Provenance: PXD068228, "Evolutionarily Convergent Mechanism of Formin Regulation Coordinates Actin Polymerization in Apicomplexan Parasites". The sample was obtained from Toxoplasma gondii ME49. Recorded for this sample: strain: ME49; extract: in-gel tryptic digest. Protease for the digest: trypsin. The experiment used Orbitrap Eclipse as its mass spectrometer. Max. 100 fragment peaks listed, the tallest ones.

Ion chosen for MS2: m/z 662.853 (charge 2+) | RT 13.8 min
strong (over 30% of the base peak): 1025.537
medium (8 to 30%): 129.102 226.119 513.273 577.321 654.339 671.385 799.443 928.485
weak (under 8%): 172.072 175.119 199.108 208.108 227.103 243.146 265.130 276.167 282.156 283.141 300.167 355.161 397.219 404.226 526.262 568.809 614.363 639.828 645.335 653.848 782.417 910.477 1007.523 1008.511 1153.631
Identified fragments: y9 = 1025.537 | y6 = 671.385 | y10^2+ = 577.321 | y7 = 799.443 | y9^2+ = 513.273 | parent-NH3^2+ = 654.339 | y8 = 928.485 | b3-NH3 = 283.141 | y5 = 614.363 | b3-H2O = 282.156 | y9-NH3 = 1008.511 | y7-NH3 = 782.417 | internal PE = 227.103 | y2 = 276.167 | y3 = 404.226 | y1 = 175.119 | y10-NH3^2+ = 568.809 | internal NK = 243.146 | parent-H2O^2+ = 653.848 | internal PEQ = 355.161 | y9-H2O = 1007.523 | b3 = 300.167 | y8-H2O = 910.477 | b5 = 526.262 | internal PE-CO = 199.108 | y10 = 1153.631 | b2 = 172.072 | b4 = 397.219
Peptide call: GNKPEQGPLQTR (prob. 99%)
Chemical formula: C55H93N19O19
Bond coverage: 9 of 11
Protein match: Clathrin heavy chain (TGME49_290950, S8G8J0)
Location: 602-613
Organism: Toxoplasma gondii
Residues the ladder does not order: G1-N2, P8-L9